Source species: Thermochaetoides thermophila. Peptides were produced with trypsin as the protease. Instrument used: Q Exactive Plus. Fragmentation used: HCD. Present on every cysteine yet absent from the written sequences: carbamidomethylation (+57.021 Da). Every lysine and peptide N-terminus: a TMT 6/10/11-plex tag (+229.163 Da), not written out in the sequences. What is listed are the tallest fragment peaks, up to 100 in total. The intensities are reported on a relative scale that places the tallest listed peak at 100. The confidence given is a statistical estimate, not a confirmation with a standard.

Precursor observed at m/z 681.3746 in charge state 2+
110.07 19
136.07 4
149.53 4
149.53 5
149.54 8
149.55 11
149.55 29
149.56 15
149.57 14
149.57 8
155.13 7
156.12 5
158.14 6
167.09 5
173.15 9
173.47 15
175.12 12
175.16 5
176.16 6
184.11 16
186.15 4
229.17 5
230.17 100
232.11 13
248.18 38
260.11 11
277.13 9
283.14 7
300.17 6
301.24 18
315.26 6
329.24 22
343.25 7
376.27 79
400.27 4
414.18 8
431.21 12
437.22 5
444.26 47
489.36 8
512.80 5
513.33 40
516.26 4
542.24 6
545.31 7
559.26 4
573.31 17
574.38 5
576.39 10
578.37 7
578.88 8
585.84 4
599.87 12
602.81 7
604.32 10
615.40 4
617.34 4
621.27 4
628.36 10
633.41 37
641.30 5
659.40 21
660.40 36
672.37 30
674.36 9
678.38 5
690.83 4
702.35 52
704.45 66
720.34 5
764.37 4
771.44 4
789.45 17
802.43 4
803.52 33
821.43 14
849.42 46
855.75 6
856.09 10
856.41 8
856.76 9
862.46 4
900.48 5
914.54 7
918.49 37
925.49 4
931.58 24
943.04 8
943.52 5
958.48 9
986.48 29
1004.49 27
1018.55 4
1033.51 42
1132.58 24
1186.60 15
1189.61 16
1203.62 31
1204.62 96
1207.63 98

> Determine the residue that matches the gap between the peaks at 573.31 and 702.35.
The separation is 129.04, consistent with glutamate (E) at residue mass 129.04.

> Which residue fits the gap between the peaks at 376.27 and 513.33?
Difference 137.06, in line with histidine (H) (residue mass 137.06).

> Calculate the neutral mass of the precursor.
In daltons, 1360.735, from (m/z − 1.00728) × 2.

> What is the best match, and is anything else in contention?
VDEEFHK
Conf.: 99%

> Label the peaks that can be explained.
Imm-H = 110.07, cleaved tag = 230.17, a1 = 301.24, b1 = 329.24, y1 = 376.27, int EFH = 414.18, b2 = 444.26, y2 = 513.33, a3 = 545.31, b3 = 573.31, y3 = 660.40, prec-H2O++ = 672.37, a4 = 674.36, b4 = 702.35, y4-H2O = 771.44, y4 = 789.45, a5 = 821.43, b5 = 849.42, y5-H2O = 900.48, y5 = 918.49, a6 = 958.48, b6 = 986.48, y6 = 1033.51

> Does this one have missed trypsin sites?
No missed sites.

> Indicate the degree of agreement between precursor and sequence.
Referenced to the computed m/z of 681.3769, the error is -3.4 ppm.

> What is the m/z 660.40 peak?
m/z 660.40 = y3; the last 3 residues (FHK), charge 1+.

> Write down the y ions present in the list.
y1, y2, y3, y4, y5 and y6.